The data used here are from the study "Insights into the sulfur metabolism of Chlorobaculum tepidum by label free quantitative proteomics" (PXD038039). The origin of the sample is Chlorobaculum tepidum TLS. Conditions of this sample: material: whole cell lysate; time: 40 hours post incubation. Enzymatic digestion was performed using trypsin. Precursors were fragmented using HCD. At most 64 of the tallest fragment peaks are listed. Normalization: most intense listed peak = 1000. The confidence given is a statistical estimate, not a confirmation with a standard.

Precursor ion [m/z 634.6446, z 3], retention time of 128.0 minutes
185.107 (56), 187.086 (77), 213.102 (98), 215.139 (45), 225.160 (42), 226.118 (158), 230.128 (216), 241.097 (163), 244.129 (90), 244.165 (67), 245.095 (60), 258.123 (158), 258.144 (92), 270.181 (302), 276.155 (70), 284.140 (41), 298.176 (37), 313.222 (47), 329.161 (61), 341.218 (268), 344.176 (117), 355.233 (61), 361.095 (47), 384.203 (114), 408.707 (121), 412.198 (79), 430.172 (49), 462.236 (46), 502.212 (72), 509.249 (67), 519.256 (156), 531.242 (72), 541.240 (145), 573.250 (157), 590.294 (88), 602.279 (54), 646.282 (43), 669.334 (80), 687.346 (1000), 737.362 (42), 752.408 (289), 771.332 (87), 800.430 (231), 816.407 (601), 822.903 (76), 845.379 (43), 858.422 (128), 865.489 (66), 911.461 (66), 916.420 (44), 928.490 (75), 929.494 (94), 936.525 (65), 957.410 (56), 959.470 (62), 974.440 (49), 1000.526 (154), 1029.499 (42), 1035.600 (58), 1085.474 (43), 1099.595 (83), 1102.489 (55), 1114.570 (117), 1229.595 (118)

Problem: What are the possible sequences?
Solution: WAATDKDWQLPAGWEK (near certain, 99%)

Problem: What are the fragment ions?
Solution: y2 at 276.155, y3 at 462.236, y4 at 519.256, y5 at 590.294, y6 at 687.346, y6²⁺ at 344.176, y7 at 800.430, y8 at 928.490, y9 at 1114.570, y10 at 1229.595, y14²⁺ at 822.903, y15²⁺ at 858.422, b2 at 258.123, b3 at 329.161, b8 at 974.440, b9 at 1102.489, y2-H2O at 258.144, y6-H2O at 669.334, y8-NH3 at 911.461, b4-H2O at 412.198, b7-NH3 at 771.332, b8-NH3 at 957.410, b9-NH3 at 1085.474, a2 at 230.128, internal PAG at 226.118, internal DK at 244.129, internal DWQ at 430.172, internal PAGWE at 541.240
Apparently also in the isolation window: AVVAIPM[Oxidation]WAAPK [z=2] - y2 at 244.165, b3 at 270.181, b4 at 341.218, y7 at 816.407, y8 at 929.494, y9 at 1000.526, y10 at 1099.595